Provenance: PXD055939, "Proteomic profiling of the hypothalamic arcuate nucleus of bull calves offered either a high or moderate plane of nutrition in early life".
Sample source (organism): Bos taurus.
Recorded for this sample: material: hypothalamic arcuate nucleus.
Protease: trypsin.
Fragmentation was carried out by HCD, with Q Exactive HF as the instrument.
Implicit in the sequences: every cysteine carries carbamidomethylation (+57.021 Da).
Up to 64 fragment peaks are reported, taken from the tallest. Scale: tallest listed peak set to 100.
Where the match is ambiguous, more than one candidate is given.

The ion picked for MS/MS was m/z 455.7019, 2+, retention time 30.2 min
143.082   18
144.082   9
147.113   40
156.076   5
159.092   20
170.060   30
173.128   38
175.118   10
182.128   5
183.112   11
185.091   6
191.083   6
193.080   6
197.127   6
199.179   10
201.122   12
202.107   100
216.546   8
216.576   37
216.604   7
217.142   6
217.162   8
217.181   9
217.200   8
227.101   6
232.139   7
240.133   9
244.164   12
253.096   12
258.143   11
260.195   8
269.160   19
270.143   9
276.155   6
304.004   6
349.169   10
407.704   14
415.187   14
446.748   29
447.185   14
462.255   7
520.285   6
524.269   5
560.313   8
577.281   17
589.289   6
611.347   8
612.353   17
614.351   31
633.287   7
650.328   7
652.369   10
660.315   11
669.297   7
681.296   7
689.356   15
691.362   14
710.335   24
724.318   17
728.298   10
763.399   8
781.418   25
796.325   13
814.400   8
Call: WM(ox)DISDK
P(correct): 0.90
Chemical formula: C39H59N9O14S; Calculated mass: 909.3902 Da; Explained intensity: 15%; Observed mass: 909.389 Da; Order taken from the database: S5-D6
Marked peaks:
143.082   18 = unknown
144.082   9 = unknown
147.113   40 = y1+
156.076   5 = unknown
159.092   20 = immonium W
170.060   30 = unknown
173.128   38 = unknown
175.118   10 = unknown
182.128   5 = unknown
183.112   11 = unknown
185.091   6 = unknown
191.083   6 = unknown
193.080   6 = unknown
197.127   6 = unknown
199.179   10 = unknown
201.122   12 = unknown
202.107   100 = unknown
216.546   8 = unknown
216.576   37 = unknown
216.604   7 = unknown
217.142   6 = unknown
217.162   8 = unknown
217.181   9 = unknown
217.200   8 = unknown
227.101   6 = unknown
232.139   7 = unknown
240.133   9 = unknown
244.164   12 = unknown
253.096   12 = unknown
258.143   11 = unknown
260.195   8 = unknown
269.160   19 = unknown
270.143   9 = unknown
276.155   6 = unknown
304.004   6 = unknown
349.169   10 = y3+
407.704   14 = unknown
415.187   14 = unknown
446.748   29 = unknown
447.185   14 = precursor-NH3++
462.255   7 = y4+
520.285   6 = unknown
524.269   5 = unknown
560.313   8 = unknown
577.281   17 = y5+
589.289   6 = unknown
611.347   8 = unknown
612.353   17 = unknown
614.351   31 = unknown
633.287   7 = unknown
650.328   7 = unknown
652.369   10 = unknown
660.315   11 = y6-CH4SO+
669.297   7 = unknown
681.296   7 = unknown
689.356   15 = unknown
691.362   14 = unknown
710.335   24 = unknown
724.318   17 = y6+
728.298   10 = unknown
763.399   8 = unknown
781.418   25 = unknown
796.325   13 = unknown
814.400   8 = unknown